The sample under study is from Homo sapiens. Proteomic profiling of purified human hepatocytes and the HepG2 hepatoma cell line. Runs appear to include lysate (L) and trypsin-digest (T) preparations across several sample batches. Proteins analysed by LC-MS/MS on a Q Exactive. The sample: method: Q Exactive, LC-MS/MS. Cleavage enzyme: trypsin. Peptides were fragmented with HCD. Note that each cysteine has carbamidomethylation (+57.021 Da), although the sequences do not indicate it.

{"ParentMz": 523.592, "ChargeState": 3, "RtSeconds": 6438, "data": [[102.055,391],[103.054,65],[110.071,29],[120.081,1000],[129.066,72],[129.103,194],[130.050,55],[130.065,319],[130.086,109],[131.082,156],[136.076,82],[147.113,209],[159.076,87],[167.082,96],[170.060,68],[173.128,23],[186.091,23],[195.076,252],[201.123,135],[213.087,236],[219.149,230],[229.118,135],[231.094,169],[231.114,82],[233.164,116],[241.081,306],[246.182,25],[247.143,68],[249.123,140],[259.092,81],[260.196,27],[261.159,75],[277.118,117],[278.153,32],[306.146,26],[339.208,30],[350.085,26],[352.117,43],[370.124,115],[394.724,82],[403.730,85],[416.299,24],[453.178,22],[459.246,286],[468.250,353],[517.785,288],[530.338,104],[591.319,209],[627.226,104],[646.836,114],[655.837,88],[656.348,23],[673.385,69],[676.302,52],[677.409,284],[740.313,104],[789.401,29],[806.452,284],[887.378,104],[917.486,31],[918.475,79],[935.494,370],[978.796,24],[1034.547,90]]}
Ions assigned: 102.055 a1, 120.081 Imm-F, 129.103 y1-H2O, 130.086 y1-NH3, 147.113 y1, 201.123 internal-VE-CO, 219.149 internal-FV-CO, 229.118 internal-VE, 241.081 b2-H2O, 247.143 internal-FV, 249.123 internal-EF-CO, 259.092 b2, 260.196 y2, 277.118 internal-EF, 339.208 y5^2+, 370.124 b3-H2O, 394.724 y6-H2O^2+, 403.730 y6^2+, 416.299 y3, 459.246 y7-H2O^2+, 468.250 y7^2+, 517.785 y8^2+, 530.338 y4, 591.319 y9^2+, 646.836 y10-H2O^2+, 655.837 y10^2+, 677.409 y5, 806.452 y6, 917.486 y7-H2O, 918.475 y7-NH3, 935.494 y7
Sequence: EEEFVEEFNRLK - very high
PTMs: none; Matched intensity: 68%; Protein: E3 ubiquitin-protein ligase XIAP (XIAP, P98170); Location: 20-31; Protein's organism: Homo sapiens; Precursor neutral mass: 1567.754 Da; Residues whose order the peaks leave open: none